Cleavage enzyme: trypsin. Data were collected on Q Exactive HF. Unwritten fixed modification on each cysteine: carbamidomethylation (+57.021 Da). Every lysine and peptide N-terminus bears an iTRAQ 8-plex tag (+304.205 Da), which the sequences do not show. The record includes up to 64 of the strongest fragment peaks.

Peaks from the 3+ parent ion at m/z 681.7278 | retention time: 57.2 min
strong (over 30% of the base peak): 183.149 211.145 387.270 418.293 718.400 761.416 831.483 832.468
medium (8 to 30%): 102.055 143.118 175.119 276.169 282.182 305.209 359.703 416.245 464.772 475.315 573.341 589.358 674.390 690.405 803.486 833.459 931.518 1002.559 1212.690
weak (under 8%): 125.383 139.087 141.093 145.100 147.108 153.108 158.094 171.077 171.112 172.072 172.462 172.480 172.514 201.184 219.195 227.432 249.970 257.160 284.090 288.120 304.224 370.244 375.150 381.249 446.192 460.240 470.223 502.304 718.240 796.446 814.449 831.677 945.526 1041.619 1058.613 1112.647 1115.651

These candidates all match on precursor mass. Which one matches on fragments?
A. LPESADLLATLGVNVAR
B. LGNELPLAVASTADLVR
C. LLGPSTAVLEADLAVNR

Answer: B
b and y ion matches: 2 for A, 18 for B and 2 for C.

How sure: 99%
Identified fragments:
m/z 175.119: y1
m/z 387.270: y3
m/z 502.304: y4
m/z 573.341: y5
m/z 674.390: y6
m/z 761.416: y7
m/z 832.468: y8
m/z 931.518: y9
m/z 1002.559: y10
m/z 1115.651: y11
m/z 1212.690: y12
m/z 418.293: b1
m/z 475.315: b2
m/z 589.358: b3
m/z 718.400: b4
m/z 831.483: b5
m/z 1041.619: b7
m/z 1112.647: b8
m/z 158.094: y1-NH3
m/z 257.160: y2-NH3
m/z 370.244: y3-NH3
m/z 814.449: b5-NH3
m/z 690.405: a4
m/z 803.486: a5
m/z 143.118: internal-AV-CO
m/z 171.112: internal-AV
m/z 172.072: internal-GN
m/z 183.149: internal-LP-CO
m/z 211.145: internal-LP
m/z 282.182: internal-PLA
m/z 288.120: internal-TAD
m/z 375.150: internal-STAD
m/z 381.249: internal-PLAV
m/z 102.055: Imm-E